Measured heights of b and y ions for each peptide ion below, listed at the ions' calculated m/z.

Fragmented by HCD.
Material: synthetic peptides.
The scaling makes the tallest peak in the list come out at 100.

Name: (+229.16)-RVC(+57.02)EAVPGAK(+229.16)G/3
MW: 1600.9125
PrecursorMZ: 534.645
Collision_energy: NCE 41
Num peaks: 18
323.189 3 b3^2
329.708 13 y5^2
386.271 5 b1
387.710 56 b4^2
423.229 42 b5^2
433.297 18 y2
472.763 9 b6^2
485.340 4 b2
504.334 18 y3
521.289 2 b7^2
549.800 3 b8^2
561.356 64 y4
645.370 3 b3
658.409 100 y5
774.413 37 b4
845.450 40 b5
944.518 15 b6
1098.593 2 b8

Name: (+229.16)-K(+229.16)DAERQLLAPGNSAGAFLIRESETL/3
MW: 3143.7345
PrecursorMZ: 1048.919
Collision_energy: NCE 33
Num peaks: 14
529.822 14 b5^2
587.428 14 b1
650.393 29 b7^2
702.455 57 b2
706.935 57 b8^2
742.453 100 b9^2
831.428 29 y16^2
876.512 29 b12^2
902.535 14 b4
955.547 14 b14^2
1093.110 14 b17^2
1122.111 29 y21^2
1222.151 57 y23^2
1661.849 14 y16

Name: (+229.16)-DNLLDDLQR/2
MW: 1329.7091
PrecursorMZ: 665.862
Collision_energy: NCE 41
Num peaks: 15
175.119 96 y1
303.178 12 y2
345.197 46 b1
416.262 100 y3
459.240 62 b2
531.289 60 y4
572.324 72 b3
646.315 9 y5
685.408 20 b4
759.400 7 y6
800.435 36 b5
872.484 6 y7
915.462 79 b6
986.527 23 y8
1028.546 5 b7

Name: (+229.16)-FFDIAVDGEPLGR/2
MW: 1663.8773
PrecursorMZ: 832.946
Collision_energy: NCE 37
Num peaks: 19
175.119 28 y1
232.140 6 y2
377.239 33 b1
442.277 65 y4
524.307 10 b2
628.341 100 y6
639.334 79 b3
743.368 11 y7
752.418 20 b4
823.455 28 b5
842.437 4 y8
913.474 9 y9
922.524 8 b6
1026.558 20 y10
1037.551 21 b7
1094.572 4 b8
1141.585 5 y11
1223.615 8 b9
1288.653 6 y12

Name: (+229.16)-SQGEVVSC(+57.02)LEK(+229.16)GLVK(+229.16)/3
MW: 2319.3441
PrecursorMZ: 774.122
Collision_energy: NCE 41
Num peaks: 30
317.202 40 b1
376.276 100 y1
445.261 25 b2
475.344 40 y2
501.857 20 y5^2
502.282 16 b3
566.379 7 y6^2
588.428 11 y3
622.921 5 y7^2
631.325 77 b4
645.450 43 y4
702.936 5 y8^2
730.393 49 b5
746.452 14 y9^2
795.986 5 y10^2
829.462 28 b6
838.458 7 b11^2
866.969 12 b12^2
916.494 11 b7
923.511 10 b13^2
938.553 3 y13^2
973.045 5 b14^2
1002.708 7 y5
1076.524 9 b8
1131.750 3 y6
1189.608 6 b9
1244.834 2 y7
1318.651 5 b10
1404.865 2 y8
1491.897 2 y9

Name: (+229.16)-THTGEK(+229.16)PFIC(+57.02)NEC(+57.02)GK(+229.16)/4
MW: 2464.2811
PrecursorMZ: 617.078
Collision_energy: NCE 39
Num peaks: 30
217.152 2 y2^2
234.642 6 b2^2
285.166 8 b3^2
297.168 7 y3^2
313.677 6 b4^2
331.218 10 b1
371.554 39 b6^3
376.276 31 y1
378.198 15 b5^2
403.905 21 b7^3
433.297 100 y2
452.927 41 b8^3
468.277 18 b2
490.622 10 b9^3
543.966 10 b10^3
556.827 99 b6^2
569.324 3 b3
581.980 3 b11^3
593.328 66 y3
605.353 6 b7^2
624.994 12 b12^3
678.887 46 b8^2
722.370 16 y4
735.429 25 b9^2
755.389 9 b5
815.445 9 b10^2
836.413 9 y5
872.466 7 b11^2
936.988 5 b12^2
996.444 3 y6

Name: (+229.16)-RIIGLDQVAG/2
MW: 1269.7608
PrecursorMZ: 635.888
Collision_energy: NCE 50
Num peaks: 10
147.076 12 y2
386.271 23 b1
391.776 9 b5^2
449.290 100 b6^2
513.319 5 b7^2
612.439 3 b3
669.461 11 b4
782.545 5 b5
897.572 26 b6
1025.630 2 b7

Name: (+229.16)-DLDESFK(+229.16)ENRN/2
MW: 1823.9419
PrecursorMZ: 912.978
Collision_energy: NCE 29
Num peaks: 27
289.162 12 y2
345.197 69 b1
403.205 44 y3
445.256 3 y5^2
458.281 21 b2
518.790 3 y6^2
532.247 7 y4
562.307 14 y7^2
573.308 87 b3
626.828 72 y8^2
647.358 5 b7^2
684.341 11 y9^2
702.351 25 b4
711.879 9 b8^2
740.883 100 y10^2
768.901 8 b9^2
789.383 13 b5
846.951 69 b10^2
889.505 8 y5
936.451 5 b6
1036.574 7 y6
1123.606 16 y7
1252.648 31 y8
1293.709 5 b7
1367.675 9 y9
1422.752 16 b8
1480.759 12 y10

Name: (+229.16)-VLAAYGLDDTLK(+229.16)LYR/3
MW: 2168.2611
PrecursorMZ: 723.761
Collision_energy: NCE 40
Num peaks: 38
175.119 83 y1
329.239 99 b1
338.182 15 y2
404.766 6 y4^2
442.323 70 b2
451.266 17 y3
461.308 7 y5^2
511.832 84 y6^2
513.360 87 b3
569.345 50 y7^2
584.397 100 b4
626.859 5 y8^2
683.401 5 y9^2
711.911 12 y10^2
747.460 32 b5
793.443 15 y11^2
804.482 56 b6
808.524 11 y4
828.962 12 y12^2
860.008 14 b12^2
864.480 20 y13^2
916.550 8 b13^2
917.566 10 b7
921.022 17 y14^2
998.082 8 b14^2
1022.656 22 y6
1032.593 18 b8
1137.683 19 y7
1147.620 19 b9
1248.667 12 b10
1252.710 18 y8
1361.751 2 b11
1365.794 6 y9
1422.815 24 y10
1585.879 12 y11
1656.916 8 y12
1727.953 6 y13
1841.037 3 y14

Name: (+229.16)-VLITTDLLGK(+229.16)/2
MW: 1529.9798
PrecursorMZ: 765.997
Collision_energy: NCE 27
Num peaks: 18
329.239 100 b1
376.276 20 y1
433.297 76 y2
442.323 76 b2
546.381 32 y3
555.407 82 b3
656.454 30 b4
659.465 86 y4
757.502 21 b5
774.492 27 y5
872.529 69 b6
875.540 27 y6
976.588 68 y7
985.613 20 b7
1089.672 39 y8
1098.697 33 b8
1155.719 8 b9
1202.756 46 y9